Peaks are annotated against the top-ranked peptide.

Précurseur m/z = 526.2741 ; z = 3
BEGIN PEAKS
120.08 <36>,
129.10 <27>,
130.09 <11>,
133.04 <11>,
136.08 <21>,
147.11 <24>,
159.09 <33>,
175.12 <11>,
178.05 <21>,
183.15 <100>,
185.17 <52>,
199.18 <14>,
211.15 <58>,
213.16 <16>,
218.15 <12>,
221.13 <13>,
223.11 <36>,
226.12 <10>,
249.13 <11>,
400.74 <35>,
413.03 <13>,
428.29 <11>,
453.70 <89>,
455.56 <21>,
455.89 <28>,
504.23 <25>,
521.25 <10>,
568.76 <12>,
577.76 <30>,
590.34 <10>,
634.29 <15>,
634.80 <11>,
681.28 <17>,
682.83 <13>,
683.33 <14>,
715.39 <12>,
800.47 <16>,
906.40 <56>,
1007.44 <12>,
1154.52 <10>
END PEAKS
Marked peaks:
  175.12 y1+ +R
  906.40 y7+
  453.70 y7++
  1007.44 y8+ +T
  504.23 y8++
  1154.52 y9+ +F
  577.76 y9++
  682.83 y11++ +PL
  455.56 y11+++
  213.16 b2+ +VI
  568.76 y9-H2O++
  185.17 a2+
  120.08 immonium F
  133.04 immonium C(cam)
  455.89 y11+++ 13C
  683.33 y11++ 13C
Putative peptide: VIPLFTPQ(+0.98)C(+57.02)GKC(+57.02)R
Probability: 99%
Mass error: +6.5 ppm | Intensity explained: 45% | Cleavages seen: 5 of 12 | Precursor neutral mass: 1575.800 Da | Stretches of unproven order: V1-I2, P3-L4, P7-C12

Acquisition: The sample derives from Homo sapiens. The sample: method: Q Exactive, LC-MS/MS. Protein digestion was performed with trypsin. Note that fragmentation was by HCD.